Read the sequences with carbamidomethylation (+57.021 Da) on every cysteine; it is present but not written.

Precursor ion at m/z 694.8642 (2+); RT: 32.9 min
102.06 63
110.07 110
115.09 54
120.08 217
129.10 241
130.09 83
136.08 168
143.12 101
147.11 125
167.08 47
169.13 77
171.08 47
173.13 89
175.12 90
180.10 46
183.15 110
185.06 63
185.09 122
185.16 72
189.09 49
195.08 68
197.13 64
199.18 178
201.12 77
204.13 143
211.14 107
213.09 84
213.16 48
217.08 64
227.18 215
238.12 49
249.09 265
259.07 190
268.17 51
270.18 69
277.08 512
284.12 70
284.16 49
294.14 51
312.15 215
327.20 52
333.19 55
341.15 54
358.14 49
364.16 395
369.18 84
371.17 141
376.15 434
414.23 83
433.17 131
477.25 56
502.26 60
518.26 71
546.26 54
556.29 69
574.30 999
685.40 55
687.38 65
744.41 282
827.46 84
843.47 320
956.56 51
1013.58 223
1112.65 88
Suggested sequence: M[Oxidation]EVGIVGLPLCGK
Match confidence: 90%
Lower-ranked matches: none found
Molecular formula: C60H105N15O18S2 | Calculated monoisotopic mass: 1387.7203 Da | Error: -4.7 ppm | Backbone bonds with an ion: 11 of 12 | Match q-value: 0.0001 | Protein: GTP-dependent nucleic acid-binding protein EngD (COPRO5265_1291, B5Y9Z6)
Peak identities:
imm E: 102.06
y1-H2O: 129.10
y1-NH3: 130.09
y1: 147.11
int. LP-CO: 183.15
int. IV-CO: 185.16
y2: 204.13
int. LP: 211.14
b2-CH4SO: 213.09
int. IV: 213.16
a2: 249.09
b2-H2O: 259.07
int. GLP: 268.17
int. VGI: 270.18
b2: 277.08
b3-CH4SO: 312.15
int. GIVG: 327.20
b3-H2O: 358.14
y3: 364.16
b4-CH4SO: 369.18
int. PLC: 371.17
b3: 376.15
b4: 433.17
y4: 477.25
a5: 518.26
b5: 546.26
y5: 574.30
y6: 687.38
y7: 744.41
y8: 843.47
y9: 956.56
y10: 1013.58
y11: 1112.65

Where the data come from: Experimental condition: organism: SEM1b microbial consortium (Ruminiclostridium thermocellum, Coprothermobacter proteolyticus, Methanothermobacter thermautotrophicus and others); material: cells from culture; medium: spruce cellulose medium; time: 13 h. The digest was prepared with trypsin. Fragmentation was carried out by HCD, with Q Exactive as the instrument.